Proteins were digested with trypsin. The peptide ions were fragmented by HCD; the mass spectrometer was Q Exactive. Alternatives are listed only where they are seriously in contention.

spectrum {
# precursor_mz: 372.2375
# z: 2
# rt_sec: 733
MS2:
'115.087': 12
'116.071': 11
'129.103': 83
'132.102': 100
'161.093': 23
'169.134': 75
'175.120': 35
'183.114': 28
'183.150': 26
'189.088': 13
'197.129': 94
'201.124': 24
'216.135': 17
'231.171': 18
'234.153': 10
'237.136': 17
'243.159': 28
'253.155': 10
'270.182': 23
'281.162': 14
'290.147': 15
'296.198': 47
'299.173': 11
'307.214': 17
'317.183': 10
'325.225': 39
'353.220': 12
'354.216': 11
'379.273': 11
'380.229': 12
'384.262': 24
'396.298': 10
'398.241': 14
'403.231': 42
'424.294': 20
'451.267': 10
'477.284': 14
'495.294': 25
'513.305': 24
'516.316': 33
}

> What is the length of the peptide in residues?
Its length is 7 residues.

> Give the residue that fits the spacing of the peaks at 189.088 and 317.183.
For a gap of 128.095, the match is lysine (K), with residue mass 128.095.

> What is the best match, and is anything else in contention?
1. TSKPVVI: 0.90

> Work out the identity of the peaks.
132.10 y(1)
296.20 int PVV
325.23 int KPV
495.29 b(5)-H2O
513.31 b(5)
161.09 a(2)
424.29 int KPVV
231.17 y(2)
189.09 b(2)
299.17 b(3)-H2O
317.18 b(3)

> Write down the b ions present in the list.
b2, b3 and b5.

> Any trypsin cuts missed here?
No missed cleavages.

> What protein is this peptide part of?
Peptidyl-prolyl cis-trans isomerase CYP19-1 (CYP19-1, Q38900), residues 160 to 166.

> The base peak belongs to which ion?
m/z 132.102 corresponds to y(1), i.e. the last residue (I), charge 1+.